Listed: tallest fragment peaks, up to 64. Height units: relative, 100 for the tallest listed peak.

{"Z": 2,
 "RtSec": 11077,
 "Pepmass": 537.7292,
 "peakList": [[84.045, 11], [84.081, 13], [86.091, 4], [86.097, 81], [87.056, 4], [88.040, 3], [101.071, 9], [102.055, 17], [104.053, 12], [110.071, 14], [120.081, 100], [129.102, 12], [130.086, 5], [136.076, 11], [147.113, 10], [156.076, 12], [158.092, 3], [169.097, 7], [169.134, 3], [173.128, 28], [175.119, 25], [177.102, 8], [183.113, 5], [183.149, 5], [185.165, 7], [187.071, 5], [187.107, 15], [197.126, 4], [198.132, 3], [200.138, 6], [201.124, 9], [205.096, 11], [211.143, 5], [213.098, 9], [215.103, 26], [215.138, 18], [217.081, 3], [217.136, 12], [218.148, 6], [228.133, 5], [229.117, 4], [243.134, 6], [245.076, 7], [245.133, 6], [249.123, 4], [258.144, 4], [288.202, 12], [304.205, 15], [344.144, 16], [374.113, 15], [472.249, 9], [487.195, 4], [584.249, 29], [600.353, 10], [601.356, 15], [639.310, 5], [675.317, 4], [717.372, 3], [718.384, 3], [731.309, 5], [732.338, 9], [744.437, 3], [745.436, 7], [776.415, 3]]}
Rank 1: VDEFPLC[Carboxymethyl]GH 99%
Mods: carboxymethylation on C7; Chemical formula: C47H67N11O16S; Calculated mass: 1073.4488 Da; Neutral mass: 1073.444 Da; Residues whose order the peaks leave open: V1-D2
Identified fragments: Imm-E-H2O = 84.045, Imm-L/I = 86.097, Imm-D = 88.040, Imm-E = 102.055, Imm-H = 110.071, Imm-F = 120.081, y1 = 156.076, int. PL-CO = 183.149, a2 = 187.107, int. PL = 211.143, y2 = 213.098, b2 = 215.103, int. DE-CO = 217.081, int. DE = 245.076, b3 = 344.144, y3 = 374.113, y4 = 487.195, y5 = 584.249, y6 = 731.309

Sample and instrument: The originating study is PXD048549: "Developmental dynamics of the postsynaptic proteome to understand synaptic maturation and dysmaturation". Organisms in this study: Callithrix jacchus and Mus musculus. Postsynaptic density purified by differential and sucrose gradient centrifugation; reduction, carboxymethylation, desalting, trypsin digestion; nano-LC C18 250 min gradient on Q Exactive HF-X, positive mode, top-10 data-dependent acquisition, label-free quantification. Sample details: health: normal; time: adult; extract: postsynaptic density fraction. Proteolysis: trypsin. Peptides were fragmented with HCD and the spectra were recorded on Q Exactive HF-X.